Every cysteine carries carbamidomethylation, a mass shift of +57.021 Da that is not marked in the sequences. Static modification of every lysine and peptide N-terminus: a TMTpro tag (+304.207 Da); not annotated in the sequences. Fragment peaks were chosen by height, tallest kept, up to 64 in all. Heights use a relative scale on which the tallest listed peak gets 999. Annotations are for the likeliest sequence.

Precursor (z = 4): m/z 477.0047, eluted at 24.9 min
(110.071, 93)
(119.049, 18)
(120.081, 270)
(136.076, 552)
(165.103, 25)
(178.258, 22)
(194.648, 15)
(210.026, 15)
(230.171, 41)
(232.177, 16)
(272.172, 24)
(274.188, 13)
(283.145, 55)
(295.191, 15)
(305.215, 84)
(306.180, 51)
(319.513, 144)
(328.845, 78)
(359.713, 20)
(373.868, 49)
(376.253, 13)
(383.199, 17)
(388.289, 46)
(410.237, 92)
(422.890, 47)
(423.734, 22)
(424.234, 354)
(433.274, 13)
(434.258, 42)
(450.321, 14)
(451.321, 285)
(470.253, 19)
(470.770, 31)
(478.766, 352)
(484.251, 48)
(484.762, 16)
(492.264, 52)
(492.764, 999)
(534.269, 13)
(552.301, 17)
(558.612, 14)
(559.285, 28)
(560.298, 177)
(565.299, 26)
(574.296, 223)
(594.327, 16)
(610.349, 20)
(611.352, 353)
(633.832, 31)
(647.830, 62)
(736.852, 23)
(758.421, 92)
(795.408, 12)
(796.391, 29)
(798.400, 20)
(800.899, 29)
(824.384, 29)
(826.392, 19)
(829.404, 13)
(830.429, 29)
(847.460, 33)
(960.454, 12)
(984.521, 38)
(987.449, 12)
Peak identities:
| m/z | ion |
|---|---|
| 451.321 | y1 |
| 611.352 | y2 |
| 306.180 | y2++ |
| 758.421 | y3 |
| 433.274 | b1 |
| 295.191 | b2++ |
| 359.713 | b3++ |
| 847.460 | b4 |
| 424.234 | b4++ |
| 984.521 | b5 |
| 492.764 | b5++ |
| 328.845 | b5+++ |
| 574.296 | b6++ |
| 383.199 | b6+++ |
| 647.830 | b7++ |
| 594.327 | y2-NH3 |
| 830.429 | b4-NH3 |
| 484.251 | b5-NH3++ |
| 110.071 | Imm-H |
| 120.081 | Imm-F |
| 136.076 | Imm-Y |
| 305.215 | tag ion |
Matches:
1) QREEHYFCK 0.99
Formula: C72[13C]14H131N19[15N]4O23S
Theoretical neutral mass: 1903.9860 Da
Protein: ADP-ribose glycohydrolase MACROD1 (Macrod1, Q922B1)

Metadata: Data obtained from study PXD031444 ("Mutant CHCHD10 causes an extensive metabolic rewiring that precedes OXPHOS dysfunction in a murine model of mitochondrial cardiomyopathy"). The analysed material came from Mus musculus. Proteolytic enzyme: trypsin. The mass spectrometer used was Orbitrap Fusion Lumos, with HCD as the fragmentation method.